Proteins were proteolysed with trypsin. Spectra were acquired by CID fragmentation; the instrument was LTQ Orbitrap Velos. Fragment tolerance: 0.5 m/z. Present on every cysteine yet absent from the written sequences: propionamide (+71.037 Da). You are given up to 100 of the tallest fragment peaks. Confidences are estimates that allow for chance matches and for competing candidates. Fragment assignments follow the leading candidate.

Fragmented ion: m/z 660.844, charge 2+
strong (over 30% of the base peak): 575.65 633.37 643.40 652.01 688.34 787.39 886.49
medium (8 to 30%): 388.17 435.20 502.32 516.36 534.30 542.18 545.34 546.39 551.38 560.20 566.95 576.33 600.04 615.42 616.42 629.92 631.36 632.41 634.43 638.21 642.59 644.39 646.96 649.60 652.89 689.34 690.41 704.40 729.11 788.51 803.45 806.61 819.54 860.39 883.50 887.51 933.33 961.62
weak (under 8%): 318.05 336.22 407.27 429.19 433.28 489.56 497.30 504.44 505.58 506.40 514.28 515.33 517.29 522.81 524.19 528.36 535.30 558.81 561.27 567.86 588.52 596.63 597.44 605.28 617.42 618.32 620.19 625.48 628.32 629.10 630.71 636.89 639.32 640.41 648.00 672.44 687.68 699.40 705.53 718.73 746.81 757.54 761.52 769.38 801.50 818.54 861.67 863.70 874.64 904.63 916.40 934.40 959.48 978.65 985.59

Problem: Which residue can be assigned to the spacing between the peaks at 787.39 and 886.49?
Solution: The gap is 99.10, which matches valine (V), residue mass 99.07.

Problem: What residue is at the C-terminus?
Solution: Lysine (K).

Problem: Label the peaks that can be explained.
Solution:
mz,ion
688.34,y7
652.01,parent-H2O²⁺
787.39,y8
633.37,b6
886.49,y9
689.34,y7 M+1
631.36,y6
615.42,b6-H2O
534.30,b5
788.51,y8 M+1
388.17,y4
634.43,b6 M+1
887.51,y9 M+1
566.95,y11²⁺
502.32,y5
435.20,b4
632.41,y6 M+1
819.54,b8
516.36,b5-H2O
616.42,b6-H2O M+1
535.30,b5 M+1
985.59,y10
672.44,b7-H2O
407.27,a4
336.22,b3
801.50,b8-H2O
506.40,a5
916.40,b9-NH3
769.38,y8-H2O

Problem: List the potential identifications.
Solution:
  TSFVVVGENPGSK	99%

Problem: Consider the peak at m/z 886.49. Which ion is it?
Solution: Peak m/z 886.49 -> y9: the last 9 residues (VVGENPGSK), charge 1+.

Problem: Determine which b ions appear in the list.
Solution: b3, b4, b5, b6 and b8.

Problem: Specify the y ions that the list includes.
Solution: y4, y5, y6, y7, y8, y9, y10 and y11.